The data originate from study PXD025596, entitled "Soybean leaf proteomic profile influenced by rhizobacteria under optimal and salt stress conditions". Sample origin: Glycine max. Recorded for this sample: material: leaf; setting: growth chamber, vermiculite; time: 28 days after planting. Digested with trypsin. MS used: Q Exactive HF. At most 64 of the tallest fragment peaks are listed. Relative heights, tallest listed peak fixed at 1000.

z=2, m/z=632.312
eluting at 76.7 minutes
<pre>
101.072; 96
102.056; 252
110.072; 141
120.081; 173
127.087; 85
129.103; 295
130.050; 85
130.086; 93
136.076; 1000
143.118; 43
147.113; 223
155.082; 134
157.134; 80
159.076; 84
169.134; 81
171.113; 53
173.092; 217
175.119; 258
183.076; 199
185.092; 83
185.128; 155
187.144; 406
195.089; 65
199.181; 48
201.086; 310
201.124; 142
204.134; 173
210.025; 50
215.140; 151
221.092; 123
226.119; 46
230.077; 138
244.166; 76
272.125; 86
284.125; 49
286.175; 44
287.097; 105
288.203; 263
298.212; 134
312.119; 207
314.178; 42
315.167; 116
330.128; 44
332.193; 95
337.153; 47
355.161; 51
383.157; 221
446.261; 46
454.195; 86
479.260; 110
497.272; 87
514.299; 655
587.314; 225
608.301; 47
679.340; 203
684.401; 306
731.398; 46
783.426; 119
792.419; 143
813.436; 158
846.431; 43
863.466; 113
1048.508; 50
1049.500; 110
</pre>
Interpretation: EAEAALAEFQGK
Confidence: very strong, 99%
Theoretical neutral mass: 1262.6143 Da; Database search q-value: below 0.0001; Neutral mass: 1262.609 Da; Order not shown by the fragments: E1-A2
Peak assignments: 147.113 = y1 | 204.134 = y2 | 332.193 = y3 | 479.260 = y4 | 608.301 = y5 | 679.340 = y6 | 792.419 = y7 | 863.466 = y8 | 201.086 = b2 | 330.128 = b3 | 129.103 = y1-H2O | 130.086 = y1-NH3 | 315.167 = y3-NH3 | 846.431 = y8-NH3 | 183.076 = b2-H2O | 312.119 = b3-H2O | 383.157 = b4-H2O | 454.195 = b5-H2O | 102.056 = a1 | 173.092 = a2 | 272.125 = int AEA | 101.072 = Q immonium | 120.081 = F immonium